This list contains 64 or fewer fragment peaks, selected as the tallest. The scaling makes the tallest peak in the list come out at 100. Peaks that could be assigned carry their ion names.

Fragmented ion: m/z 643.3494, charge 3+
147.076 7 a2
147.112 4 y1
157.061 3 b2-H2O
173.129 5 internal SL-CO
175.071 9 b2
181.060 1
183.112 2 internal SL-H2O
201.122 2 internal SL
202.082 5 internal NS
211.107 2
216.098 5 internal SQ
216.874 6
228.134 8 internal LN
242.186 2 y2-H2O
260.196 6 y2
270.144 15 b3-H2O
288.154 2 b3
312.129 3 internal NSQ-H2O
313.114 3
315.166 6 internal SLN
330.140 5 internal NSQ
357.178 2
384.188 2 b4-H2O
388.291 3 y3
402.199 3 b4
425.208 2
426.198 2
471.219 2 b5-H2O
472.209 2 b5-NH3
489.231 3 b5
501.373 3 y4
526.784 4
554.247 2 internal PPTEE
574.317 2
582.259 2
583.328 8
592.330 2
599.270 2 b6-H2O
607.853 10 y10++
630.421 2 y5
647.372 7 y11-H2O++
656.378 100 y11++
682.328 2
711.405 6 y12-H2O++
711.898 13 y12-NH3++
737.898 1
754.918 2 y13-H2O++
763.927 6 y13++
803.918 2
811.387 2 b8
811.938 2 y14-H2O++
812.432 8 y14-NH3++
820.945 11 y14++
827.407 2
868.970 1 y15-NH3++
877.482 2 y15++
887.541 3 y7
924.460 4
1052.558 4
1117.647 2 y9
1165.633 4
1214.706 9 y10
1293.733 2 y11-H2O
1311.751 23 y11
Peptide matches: {"SSLNSQPPTEEKEIKLK": "99%"}
Formula: C83H142N22O30; Theoretical neutral mass: 1927.0262 Da; Backbone bonds with an ion: 13 of 16; Protein: E3 ubiquitin-protein ligase MYCBP2 (Mycbp2, Q7TPH6); Residues: 3142-3158; Protein's organism: Mus musculus; Order taken from the database: T9-E10, E11-K12

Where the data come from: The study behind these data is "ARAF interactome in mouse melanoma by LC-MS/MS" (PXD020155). In terms of species, the sample is from Mus musculus. Sample details: strain: NRAS-mutated mouse melanoma cells; material: cultured melanoma cells; medium: HAM F-12 with 10% fetal bovine serum; extract: anti-ARAF immunoprecipitation, on-bead tryptic digest. Protease used: trypsin. Precursors were fragmented using HCD; instrument: Q Exactive HF-X.